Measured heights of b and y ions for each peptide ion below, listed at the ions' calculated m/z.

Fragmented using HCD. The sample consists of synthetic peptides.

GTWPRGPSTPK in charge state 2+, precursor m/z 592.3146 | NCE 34
147.113 ... 20 = y1 / 159.076 ... 4 = b2 / 244.166 ... 100 = y2 / 345.156 ... 2 = b3 / 345.213 ... 4 = y3 / 420.240 ... 11 = y8^2+ / 513.280 ... 15 = y9^2+ / 529.298 ... 1 = y5 / 563.804 ... 2 = y10^2+ / 586.320 ... 5 = y6 /
598.310 ... 6 = b5 / 655.331 ... 5 = b6 / 742.421 ... 2 = y7 / 752.384 ... 3 = b7 / 839.473 ... 49 = y8 / 940.464 ... 69 = b9 / 1025.553 ... 8 = y9 / 1037.516 ... 1 = b10

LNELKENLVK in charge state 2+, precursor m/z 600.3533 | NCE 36
147.113 ... 77 = y1 / 228.134 ... 91 = b2 / 246.181 ... 36 = y2 / 357.177 ... 100 = b3 / 359.265 ... 8 = y3 / 365.727 ... 4 = y6^2+ / 421.224 ... 4 = b7^2+ / 422.269 ... 8 = y7^2+ / 470.261 ... 11 = b4 / 473.308 ... 26 = y4 /
486.790 ... 7 = y8^2+ / 527.301 ... 2 = b9^2+ / 543.811 ... 33 = y9^2+ / 598.356 ... 15 = b5 / 602.351 ... 47 = y5 / 727.398 ... 15 = b6 / 730.446 ... 53 = y6 / 841.441 ... 36 = b7 / 843.530 ... 44 = y7 / 954.525 ... 26 = b8 /
972.572 ... 29 = y8 / 1053.594 ... 2 = b9 / 1086.615 ... 11 = y9

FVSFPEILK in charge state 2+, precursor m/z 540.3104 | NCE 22
147.113 ... 1 = y1 / 247.144 ... 47 = b2 / 260.197 ... 1 = y2 / 300.192 ... 1 = y5^2+ / 334.176 ... 5 = b3 / 373.281 ... 1 = y3 / 373.726 ... 1 = y6^2+ / 417.242 ... 1 = y7^2+ / 466.776 ... 1 = y8^2+ / 481.245 ... 1 = b4 /
502.324 ... 1 = y4 / 599.376 ... 12 = y5 / 707.340 ... 1 = b6 / 746.445 ... 7 = y6 / 820.424 ... 1 = b7 / 833.477 ... 100 = y7 / 932.545 ... 3 = y8